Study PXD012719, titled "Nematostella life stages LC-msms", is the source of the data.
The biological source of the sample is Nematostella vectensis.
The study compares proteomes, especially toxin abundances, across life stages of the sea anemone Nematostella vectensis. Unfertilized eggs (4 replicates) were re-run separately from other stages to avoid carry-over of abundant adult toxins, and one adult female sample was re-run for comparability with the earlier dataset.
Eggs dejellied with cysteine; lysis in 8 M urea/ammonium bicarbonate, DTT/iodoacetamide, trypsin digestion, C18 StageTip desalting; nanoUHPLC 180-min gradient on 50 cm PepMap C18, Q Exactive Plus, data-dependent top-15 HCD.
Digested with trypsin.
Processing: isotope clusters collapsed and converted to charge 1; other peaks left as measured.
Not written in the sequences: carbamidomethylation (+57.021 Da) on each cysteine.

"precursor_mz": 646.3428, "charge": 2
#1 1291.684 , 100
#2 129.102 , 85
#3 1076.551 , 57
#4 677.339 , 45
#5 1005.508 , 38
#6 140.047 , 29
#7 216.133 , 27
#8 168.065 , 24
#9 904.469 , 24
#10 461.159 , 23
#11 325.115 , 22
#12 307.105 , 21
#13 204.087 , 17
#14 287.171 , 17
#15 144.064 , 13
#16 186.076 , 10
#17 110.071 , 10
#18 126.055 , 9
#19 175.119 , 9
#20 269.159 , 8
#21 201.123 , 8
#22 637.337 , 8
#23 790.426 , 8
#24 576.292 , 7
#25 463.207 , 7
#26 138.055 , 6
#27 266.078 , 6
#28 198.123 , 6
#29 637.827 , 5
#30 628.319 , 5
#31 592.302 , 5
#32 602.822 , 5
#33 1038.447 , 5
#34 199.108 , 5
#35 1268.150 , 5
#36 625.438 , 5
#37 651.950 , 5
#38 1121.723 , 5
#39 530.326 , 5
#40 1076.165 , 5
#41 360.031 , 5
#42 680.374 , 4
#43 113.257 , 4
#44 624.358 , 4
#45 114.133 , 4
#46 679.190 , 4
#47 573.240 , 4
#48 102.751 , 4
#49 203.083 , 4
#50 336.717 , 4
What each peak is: 175.12 -> y(1) +R; 463.21 -> y(3) +QC; 576.29 -> y(4) +I; 677.34 -> y(5) +T; 790.43 -> y(6) +I; 904.47 -> y(7) +N; 1005.51 -> y(8) +T; 1076.55 -> y(9) +A; 602.82 -> y(10)^2 +K; 216.13 -> b(2) +SK; 287.17 -> b(3) +A; 198.12 -> b(2)-H2O; 199.11 -> b(2)-NH3; 269.16 -> b(3)-H2O; 637.34 -> precursor-H2O^2; 637.83 -> precursor-NH3^2; 1291.68 -> precursor
Suggested sequence: SKATNITIQCR 0.99
Modified residues: only the fixed ones; Precursor error: -0.3 ppm; Explained intensity: 50%; Protein: DNA replication licensing factor MCM5 (NEMVEDRAFT_v1g238608, A7RIT1); Organism: Nematostella vectensis; Observed mass: 1290.671 Da